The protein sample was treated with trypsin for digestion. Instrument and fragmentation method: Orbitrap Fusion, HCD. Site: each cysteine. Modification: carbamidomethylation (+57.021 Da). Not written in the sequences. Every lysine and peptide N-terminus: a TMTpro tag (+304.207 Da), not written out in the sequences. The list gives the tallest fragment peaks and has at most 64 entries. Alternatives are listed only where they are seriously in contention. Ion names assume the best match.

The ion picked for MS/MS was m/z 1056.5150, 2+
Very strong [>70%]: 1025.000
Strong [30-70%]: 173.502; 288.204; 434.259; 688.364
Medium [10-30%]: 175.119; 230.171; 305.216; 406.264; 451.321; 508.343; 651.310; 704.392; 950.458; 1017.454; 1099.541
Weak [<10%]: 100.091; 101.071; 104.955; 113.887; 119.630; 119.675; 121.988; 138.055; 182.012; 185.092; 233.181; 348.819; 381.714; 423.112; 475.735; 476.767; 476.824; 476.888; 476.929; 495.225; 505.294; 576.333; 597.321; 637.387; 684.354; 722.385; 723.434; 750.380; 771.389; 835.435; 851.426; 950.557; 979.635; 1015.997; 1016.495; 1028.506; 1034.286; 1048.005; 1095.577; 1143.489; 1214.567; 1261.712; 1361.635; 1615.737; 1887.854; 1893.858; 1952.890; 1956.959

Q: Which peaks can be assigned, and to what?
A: y1 +K at 451.321, y2 +G at 508.343, y3 +E at 637.387, y7 at 1095.577, b1 +E at 434.259, b2 +Y at 597.321, b3 +S at 684.354, b4 +S at 771.389, b6 +MD at 1017.454, b8-H2O at 1143.489, a1 at 406.264, precursor-NH3++ at 1048.005, imm. Q at 101.071, whole tag at 305.216

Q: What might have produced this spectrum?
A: {"EYSSMDGSWQEGK": "firm"}
Further peaks fit a co-eluting peptide: EAAQM[+15.9949]DMVNDGVEDLR, 2+, precursor 1057.00. Ions: y1 at 175.119, y2 at 288.204, b2 at 505.294, b3 at 576.333, y6 at 688.364, b4 at 704.392, b5 at 851.426